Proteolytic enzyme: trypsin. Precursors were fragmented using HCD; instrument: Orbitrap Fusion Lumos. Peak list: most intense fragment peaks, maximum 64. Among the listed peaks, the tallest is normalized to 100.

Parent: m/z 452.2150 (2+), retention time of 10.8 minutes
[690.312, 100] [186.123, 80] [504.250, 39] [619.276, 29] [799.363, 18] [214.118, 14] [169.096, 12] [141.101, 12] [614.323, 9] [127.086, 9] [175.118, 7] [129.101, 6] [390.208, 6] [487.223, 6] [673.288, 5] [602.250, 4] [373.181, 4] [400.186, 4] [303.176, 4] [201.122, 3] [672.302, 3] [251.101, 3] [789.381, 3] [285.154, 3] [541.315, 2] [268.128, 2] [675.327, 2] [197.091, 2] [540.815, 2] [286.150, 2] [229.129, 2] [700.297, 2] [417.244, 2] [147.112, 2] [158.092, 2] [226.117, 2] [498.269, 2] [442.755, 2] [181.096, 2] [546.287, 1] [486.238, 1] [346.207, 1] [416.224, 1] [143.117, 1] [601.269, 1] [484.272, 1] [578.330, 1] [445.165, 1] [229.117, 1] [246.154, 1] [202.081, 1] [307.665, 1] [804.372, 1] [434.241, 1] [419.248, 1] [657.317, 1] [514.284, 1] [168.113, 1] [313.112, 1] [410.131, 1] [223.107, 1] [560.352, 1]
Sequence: NVADNSGAR
Match confidence: secure, 99%
Modified residues: none; Chemical formula: C34H58N14O15; Calculated monoisotopic mass: 902.4206 Da; Precursor mass error: -5.7 ppm; Bond coverage: 8 of 8; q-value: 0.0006; Precursor neutral mass: 902.415 Da; Order taken from the database: none
Annotated peaks:
y7	690.312
a2	186.123
y5	504.250
y6	619.276
b2	214.118
y1	175.118
y4	390.208
y5-NH3	487.223
y7-NH3	673.288
y6-NH3	602.250
y4-NH3	373.181
y3	303.176
y7-H2O	672.302
y8	789.381
b3	285.154
b3-NH3	268.128
b2-NH3	197.091
y3-NH3	286.150
y2-NH3	229.129
y1-NH3	158.092
y5-H2O	486.238
y6-H2O	601.269
y2	246.154
NS internal	202.081